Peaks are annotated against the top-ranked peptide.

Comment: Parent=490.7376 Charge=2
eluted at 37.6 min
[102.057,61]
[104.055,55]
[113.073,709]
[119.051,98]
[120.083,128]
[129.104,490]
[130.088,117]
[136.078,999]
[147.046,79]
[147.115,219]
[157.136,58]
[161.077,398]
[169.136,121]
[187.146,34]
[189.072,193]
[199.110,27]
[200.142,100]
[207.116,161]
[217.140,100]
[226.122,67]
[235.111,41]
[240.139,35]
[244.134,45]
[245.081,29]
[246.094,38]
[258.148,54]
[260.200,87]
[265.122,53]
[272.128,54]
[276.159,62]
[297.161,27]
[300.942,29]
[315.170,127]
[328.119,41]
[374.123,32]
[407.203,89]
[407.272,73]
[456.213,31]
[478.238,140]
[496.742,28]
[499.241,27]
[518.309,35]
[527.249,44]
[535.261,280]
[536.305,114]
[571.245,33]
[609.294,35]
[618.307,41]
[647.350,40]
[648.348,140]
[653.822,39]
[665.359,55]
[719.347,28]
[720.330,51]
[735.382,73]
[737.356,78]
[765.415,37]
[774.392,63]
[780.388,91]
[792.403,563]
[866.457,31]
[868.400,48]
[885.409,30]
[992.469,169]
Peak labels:
- 147.115: y1 +K
- 276.159: y2 +E
- 407.203: y3 +M
- 478.238: y4 +A
- 535.261: y5 +G
- 648.348: y6 +L
- 735.382: y7 +S
- 792.403: y8 +G
- 189.072: b2 +GM
- 246.094: b3 +G
- 129.104: y1-H2O
- 130.088: y1-NH3
- 258.148: y2-H2O
- 774.392: y8-H2O
- 161.077: a2
- 315.170: GSLG internal
- 102.057: E immonium
- 104.055: M immonium
Likeliest peptide: GMGSLGAMEK
Estimated probability: 99%
Modifications: none | Formula: C39H69N11O14S2 | Mass error: +14.2 ppm | Precursor neutral mass: 979.461 Da | Order not fixed by the main ion series: G1-M2

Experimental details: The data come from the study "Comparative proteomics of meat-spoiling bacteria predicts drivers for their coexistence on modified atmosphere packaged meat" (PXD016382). Sample details: material: bacterial cells; medium: meat simulation medium; time: exponential growth phase. The protease used was trypsin. These are HCD spectra acquired on Q Exactive HF-X.